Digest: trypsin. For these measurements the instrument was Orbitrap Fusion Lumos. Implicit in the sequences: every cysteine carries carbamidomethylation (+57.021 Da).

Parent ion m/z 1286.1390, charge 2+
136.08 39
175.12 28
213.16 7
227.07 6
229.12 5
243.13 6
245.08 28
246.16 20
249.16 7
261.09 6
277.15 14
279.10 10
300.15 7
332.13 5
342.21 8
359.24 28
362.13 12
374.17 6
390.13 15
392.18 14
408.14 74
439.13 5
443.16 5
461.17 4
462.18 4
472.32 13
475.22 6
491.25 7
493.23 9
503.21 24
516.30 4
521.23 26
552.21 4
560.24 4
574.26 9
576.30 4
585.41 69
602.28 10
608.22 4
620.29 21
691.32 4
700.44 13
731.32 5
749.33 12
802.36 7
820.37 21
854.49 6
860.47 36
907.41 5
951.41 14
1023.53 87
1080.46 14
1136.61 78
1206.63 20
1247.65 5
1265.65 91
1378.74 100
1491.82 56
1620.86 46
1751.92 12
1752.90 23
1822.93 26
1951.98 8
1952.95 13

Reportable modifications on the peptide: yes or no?
Negative.

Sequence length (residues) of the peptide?
Its length is 21 residues.

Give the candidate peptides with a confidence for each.
EDYLVEAMEILELYCDLLLAR
Probability correct: 99%

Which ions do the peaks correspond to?
imm(Y): 136.08
y_1: 175.12
internal LV: 213.16
b_2-H2O: 227.07
internal VE: 229.12
internal EI: 243.13
b_2: 245.08
y_2: 246.16
internal YL-CO: 249.16
internal ME: 261.09
internal YL: 277.15
internal DY: 279.10
internal VEA: 300.15
internal EAM: 332.13
y_3: 359.24
internal MEI: 374.17
b_3-H2O: 390.13
internal DYL: 392.18
b_3: 408.14
internal YCD: 439.13
internal EAME: 461.17
y_4: 472.32
internal DYLV: 491.25
a_4: 493.23
b_4-H2O: 503.21
b_4: 521.23
internal LYCD: 552.21
y_5: 585.41
b_5-H2O: 602.28
b_5: 620.29
y_6: 700.44
b_6-H2O: 731.32
b_6: 749.33
b_7-H2O: 802.36
b_7: 820.37
y_7: 860.47
b_8: 951.41
y_8: 1023.53
b_9: 1080.46
y_9: 1136.61
y_10-H2O: 1247.65
y_10: 1265.65
y_11: 1378.74
y_12: 1491.82
y_13: 1620.86
y_15: 1822.93
y_16: 1951.98

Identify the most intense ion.
m/z 1378.74, ion y_11, the last 11 residues (LELYCDLLLAR), charge 1+.